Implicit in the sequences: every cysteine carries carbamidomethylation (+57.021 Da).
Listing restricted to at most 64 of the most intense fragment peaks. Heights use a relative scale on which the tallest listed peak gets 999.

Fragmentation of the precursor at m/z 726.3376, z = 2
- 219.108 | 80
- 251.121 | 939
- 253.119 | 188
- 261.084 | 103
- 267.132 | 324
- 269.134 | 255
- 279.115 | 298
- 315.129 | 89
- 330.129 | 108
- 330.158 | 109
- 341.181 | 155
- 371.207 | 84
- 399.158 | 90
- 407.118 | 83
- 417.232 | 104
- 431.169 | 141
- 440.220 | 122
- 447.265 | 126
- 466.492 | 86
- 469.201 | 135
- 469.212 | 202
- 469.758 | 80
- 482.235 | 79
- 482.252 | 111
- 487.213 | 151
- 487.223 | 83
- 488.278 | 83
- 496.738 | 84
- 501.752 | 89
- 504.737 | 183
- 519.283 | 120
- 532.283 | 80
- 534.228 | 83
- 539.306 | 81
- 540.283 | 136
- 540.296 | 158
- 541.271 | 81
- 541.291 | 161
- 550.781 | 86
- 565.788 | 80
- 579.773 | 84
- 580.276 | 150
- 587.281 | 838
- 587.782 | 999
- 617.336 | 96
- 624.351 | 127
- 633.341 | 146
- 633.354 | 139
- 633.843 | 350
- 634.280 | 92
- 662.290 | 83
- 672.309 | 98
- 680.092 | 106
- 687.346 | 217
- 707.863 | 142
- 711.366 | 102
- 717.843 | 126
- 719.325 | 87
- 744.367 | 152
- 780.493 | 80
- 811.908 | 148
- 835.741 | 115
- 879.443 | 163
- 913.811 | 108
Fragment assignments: y2 +TF 267.132; y4 +GY 487.223; y5 +F 634.280; y10^2 587.281; b2 +FM 279.115; y4-H2O 469.212; a2 251.121; internal-PDK 341.181; internal-PDKQAF 687.346; y10^2 M+1 587.782
Peptide call: FMPDKQAFGYTF
Chance of being right: 40%
Other candidates: none
Precursor neutral mass: 1450.661 Da

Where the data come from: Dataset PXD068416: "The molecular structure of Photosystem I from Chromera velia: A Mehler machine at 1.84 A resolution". The sample originates from Chromera velia. Recorded for this sample: extract: in-gel tryptic digest. Digested with trypsin. Data acquired on timsTOF SCP.